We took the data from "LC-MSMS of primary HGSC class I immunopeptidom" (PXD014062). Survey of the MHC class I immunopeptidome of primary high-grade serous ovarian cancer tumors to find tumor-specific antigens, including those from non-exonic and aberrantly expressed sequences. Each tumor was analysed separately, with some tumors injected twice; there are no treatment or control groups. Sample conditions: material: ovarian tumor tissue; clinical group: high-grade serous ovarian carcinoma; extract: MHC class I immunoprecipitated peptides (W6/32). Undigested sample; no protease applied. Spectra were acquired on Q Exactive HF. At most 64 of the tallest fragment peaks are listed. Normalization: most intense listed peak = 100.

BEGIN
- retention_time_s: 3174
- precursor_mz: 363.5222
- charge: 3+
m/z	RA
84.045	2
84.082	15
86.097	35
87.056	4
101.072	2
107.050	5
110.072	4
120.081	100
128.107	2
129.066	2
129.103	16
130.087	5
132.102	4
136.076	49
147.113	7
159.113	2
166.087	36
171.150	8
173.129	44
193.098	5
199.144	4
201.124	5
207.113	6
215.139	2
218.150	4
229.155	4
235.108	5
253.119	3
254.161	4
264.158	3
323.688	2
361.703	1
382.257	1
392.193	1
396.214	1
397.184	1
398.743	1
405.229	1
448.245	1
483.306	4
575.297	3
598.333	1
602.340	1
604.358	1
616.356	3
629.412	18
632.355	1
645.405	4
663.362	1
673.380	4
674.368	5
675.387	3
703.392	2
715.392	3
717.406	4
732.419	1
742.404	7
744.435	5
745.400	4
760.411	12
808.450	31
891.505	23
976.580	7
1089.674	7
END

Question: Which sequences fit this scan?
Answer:
1. RPKYAGYSF, probability 0.99

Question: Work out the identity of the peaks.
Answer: 166.09 -> y1, 253.12 -> y2, 254.16 -> b2, 382.26 -> b3, 616.36 -> b5, 673.38 -> b6, 235.11 -> y2-H2O, 264.16 -> b4-H2O²⁺, 84.08 -> immonium K-NH3, 120.08 -> immonium F, 136.08 -> immonium Y